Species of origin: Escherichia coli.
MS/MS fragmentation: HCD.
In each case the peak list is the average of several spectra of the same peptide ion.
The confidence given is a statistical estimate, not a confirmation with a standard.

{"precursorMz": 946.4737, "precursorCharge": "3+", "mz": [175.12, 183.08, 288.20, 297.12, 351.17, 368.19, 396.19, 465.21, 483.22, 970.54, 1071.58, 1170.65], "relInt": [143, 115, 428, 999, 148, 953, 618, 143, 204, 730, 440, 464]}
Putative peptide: Q(pyro)ANVSQPDTPFGGGQTVVTPQTQIDLR
Reliability: highly likely
PTMs: cyclisation to pyroglutamate on Q1
Formula: C122H193N35O43
Share of listed intensity explained: 97%
Species: Escherichia coli
Fragment assignments: {"175.12": "y1", "183.08": "b2", "288.20": "y2", "297.12": "b3", "368.19": "a4", "396.19": "b4", "465.21": "b5-H2O", "483.22": "b5", "970.54": "y8", "1071.58": "y9", "1170.65": "y10"}